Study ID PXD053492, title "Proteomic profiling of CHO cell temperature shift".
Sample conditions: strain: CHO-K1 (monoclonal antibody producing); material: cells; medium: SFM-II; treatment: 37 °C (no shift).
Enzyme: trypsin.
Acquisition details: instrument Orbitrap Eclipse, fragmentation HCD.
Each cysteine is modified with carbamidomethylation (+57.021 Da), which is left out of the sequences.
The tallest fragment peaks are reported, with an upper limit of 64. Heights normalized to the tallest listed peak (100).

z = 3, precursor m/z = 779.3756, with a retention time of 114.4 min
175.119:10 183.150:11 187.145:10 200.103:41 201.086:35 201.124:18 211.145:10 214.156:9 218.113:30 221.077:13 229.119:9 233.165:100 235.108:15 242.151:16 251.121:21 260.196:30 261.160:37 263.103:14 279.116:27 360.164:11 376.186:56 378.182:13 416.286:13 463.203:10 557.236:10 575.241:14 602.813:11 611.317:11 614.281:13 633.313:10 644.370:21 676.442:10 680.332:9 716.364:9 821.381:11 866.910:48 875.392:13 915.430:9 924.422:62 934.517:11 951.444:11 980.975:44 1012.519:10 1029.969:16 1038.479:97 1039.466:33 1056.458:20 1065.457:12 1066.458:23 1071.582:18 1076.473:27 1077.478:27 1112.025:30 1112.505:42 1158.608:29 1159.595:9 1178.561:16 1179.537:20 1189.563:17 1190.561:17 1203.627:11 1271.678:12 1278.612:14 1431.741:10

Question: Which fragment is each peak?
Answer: 260.196 y2 +LK, 416.286 y4 +GV, 676.442 y6 +FL, 934.517 y8 +EE, 1071.582 y9 +H, 1158.608 y10 +S, 1271.678 y11 +L, 1431.741 y12 +C, 716.364 y12++, 866.910 y15++ +GDE, 924.422 y16++ +D, 980.975 y17++ +L, 1038.479 y18++ +D, 1112.025 y19++ +F, 261.160 b2 +IF, 376.186 b3 +D, 915.430 y16-H2O++, 1029.969 b18-H2O++, 233.165 a2, 201.124 int LS, 229.119 int DL, 235.108 int FD-CO, 263.103 int FD

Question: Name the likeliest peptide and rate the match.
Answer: IFDLDGDECLSHEEFLGVLK
Match confidence: firm

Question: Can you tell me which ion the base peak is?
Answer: m/z 233.165 is identified as a2, representing the first 2 residues (IF), charge 1+, minus CO.

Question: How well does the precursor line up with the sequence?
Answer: With a calculated m/z of 779.3753, the error comes to +0.3 ppm.

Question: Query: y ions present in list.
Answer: y2, y4, y6, y8, y9, y10, y11, y12, y15, y16, y17, y18 and y19.

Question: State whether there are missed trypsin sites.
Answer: Zero.